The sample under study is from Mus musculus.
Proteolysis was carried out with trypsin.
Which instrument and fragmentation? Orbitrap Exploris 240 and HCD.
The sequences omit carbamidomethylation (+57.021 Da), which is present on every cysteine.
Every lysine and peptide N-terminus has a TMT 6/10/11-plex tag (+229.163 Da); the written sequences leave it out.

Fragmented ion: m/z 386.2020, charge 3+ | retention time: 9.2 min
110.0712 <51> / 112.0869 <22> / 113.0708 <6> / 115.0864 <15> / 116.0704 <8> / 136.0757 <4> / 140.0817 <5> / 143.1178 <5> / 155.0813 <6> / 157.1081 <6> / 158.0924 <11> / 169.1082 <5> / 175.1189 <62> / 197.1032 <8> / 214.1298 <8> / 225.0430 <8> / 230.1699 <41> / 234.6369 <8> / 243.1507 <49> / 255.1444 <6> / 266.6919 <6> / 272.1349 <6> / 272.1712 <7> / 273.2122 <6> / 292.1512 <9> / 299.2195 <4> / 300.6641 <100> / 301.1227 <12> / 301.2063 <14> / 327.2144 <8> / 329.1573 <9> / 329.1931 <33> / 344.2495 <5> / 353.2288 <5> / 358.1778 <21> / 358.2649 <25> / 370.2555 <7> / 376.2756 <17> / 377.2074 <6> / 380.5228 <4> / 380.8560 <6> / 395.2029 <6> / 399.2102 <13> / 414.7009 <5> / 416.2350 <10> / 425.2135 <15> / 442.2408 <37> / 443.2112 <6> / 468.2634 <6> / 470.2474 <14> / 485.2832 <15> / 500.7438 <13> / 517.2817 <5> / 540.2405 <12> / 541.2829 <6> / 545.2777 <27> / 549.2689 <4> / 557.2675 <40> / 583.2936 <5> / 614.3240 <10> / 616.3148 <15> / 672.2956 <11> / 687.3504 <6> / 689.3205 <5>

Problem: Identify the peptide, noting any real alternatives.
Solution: EGEAAASHR (confidence 0.99)

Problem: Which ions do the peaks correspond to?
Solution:
| m/z | ion |
|---|---|
| 110.0712 | imm. H |
| 112.0869 | imm. R-NH3 |
| 157.1081 | y1-H2O |
| 158.0924 | y1-NH3 |
| 175.1189 | y1 |
| 230.1699 | whole tag |
| 380.5228 | precursor-NH3+++ |
| 380.8560 | precursor-NH3+++ isotope |
| 399.2102 | y3 |
| 416.2350 | b2 |
| 470.2474 | y4 |
| 517.2817 | a3 |
| 541.2829 | y5 |
| 545.2777 | b3 |
| 616.3148 | b4 |
| 687.3504 | b5 |